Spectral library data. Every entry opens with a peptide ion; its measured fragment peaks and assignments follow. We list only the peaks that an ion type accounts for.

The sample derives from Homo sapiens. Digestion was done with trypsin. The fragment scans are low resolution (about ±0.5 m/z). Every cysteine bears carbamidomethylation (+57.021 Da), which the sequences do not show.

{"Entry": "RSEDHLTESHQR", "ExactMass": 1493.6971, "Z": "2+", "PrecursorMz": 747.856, "ions": [[1007.70, 100, "y8"], [488.37, 84, "b4"], [739.06, 82, "parent-H2O^2+"], [527.39, 42, "y4"], [968.56, 35, "b8"], [1008.59, 23, "y8 M+1"], [471.37, 16, "b4-NH3"], [1164.64, 10, "a10"], [721.40, 10, "b6-NH3"], [852.42, 9, "y7-H2O"], [969.52, 7, "b8 M+1"], [1338.57, 7, "y11"], [528.57, 7, "y4 M+1"], [373.32, 5, "b3"], [1339.45, 5, "y11 M+1"], [1122.63, 4, "y9"], [940.61, 4, "a8"]]}
Est. probability: 0.99